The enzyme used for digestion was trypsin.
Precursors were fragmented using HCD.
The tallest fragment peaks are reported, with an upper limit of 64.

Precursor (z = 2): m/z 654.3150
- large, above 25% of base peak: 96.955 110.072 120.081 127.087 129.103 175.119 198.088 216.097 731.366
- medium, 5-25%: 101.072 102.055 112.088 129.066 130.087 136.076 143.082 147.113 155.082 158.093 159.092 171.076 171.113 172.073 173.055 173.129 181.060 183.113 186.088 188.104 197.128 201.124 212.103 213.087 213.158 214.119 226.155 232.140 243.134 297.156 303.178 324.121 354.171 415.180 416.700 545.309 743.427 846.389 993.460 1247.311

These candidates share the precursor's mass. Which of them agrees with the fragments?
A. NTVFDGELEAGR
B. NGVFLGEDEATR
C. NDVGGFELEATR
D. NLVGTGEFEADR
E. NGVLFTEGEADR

Candidate A. Tally of matched b and y ions: 8 for A, 2 for B, 1 for C, 1 for D and 2 for E.

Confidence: almost certain
Interpreted peaks: y1+ at 175.119, y2+ at 232.140, y3+ at 303.178, y5+ at 545.309, y7+ at 731.366, y8+ at 846.389, y9+ at 993.460, b2+ at 216.097, y1-NH3+ at 158.093, b2-H2O+ at 198.088, b3-H2O+ at 297.156, a2+ at 188.104, AG-CO internal at 101.072, AG internal at 129.066, DG internal at 173.055, TV-CO internal at 173.129, TV-H2O internal at 183.113, TV internal at 201.124, EL internal at 243.134, DGEL internal at 415.180, Imm-E at 102.055, Imm-R-NH3 at 112.088, Imm-F at 120.081